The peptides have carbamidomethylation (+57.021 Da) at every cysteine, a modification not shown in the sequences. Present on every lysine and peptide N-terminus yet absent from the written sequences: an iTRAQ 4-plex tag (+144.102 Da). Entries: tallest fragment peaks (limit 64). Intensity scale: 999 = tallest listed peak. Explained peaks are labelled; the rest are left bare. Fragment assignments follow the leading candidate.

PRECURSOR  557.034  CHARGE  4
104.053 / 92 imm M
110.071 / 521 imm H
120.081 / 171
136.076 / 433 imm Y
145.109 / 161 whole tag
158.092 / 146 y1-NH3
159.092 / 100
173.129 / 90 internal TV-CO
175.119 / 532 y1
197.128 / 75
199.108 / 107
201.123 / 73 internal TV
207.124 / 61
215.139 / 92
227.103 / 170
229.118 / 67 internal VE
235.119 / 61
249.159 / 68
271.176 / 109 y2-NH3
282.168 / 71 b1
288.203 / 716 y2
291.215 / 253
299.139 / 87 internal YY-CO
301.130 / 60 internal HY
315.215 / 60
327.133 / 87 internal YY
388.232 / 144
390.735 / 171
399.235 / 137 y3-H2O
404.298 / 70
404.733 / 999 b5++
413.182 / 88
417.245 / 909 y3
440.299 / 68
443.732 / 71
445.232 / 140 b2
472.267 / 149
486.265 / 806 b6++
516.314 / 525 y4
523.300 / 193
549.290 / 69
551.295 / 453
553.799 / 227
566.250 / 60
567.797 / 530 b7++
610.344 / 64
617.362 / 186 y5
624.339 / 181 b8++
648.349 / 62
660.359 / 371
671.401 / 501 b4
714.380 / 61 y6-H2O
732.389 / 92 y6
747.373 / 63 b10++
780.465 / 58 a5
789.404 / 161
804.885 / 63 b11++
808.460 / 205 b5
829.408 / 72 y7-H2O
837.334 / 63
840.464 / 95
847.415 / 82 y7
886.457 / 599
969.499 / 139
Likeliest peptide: HYIIHYYLMDDTVEIR (confidence 0.99)
PTMs: only the fixed ones | Elemental formula: C100[13C]3H153N24[15N]O28S | Theoretical neutral mass: 2224.1109 Da | Intensity explained: 66% | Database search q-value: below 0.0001 | Source protein: EF-hand domain-containing protein 1 (Efhc1, Q9D9T8) | Location: 261-276 | Precursor neutral mass: 2224.107 Da

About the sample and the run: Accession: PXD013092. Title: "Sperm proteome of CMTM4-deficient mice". Sample from Mus musculus. Sample details: material: sperm; itraq mix: Cmtm4 knockout and wild type. The protease used was trypsin. The spectra were recorded on Q Exactive.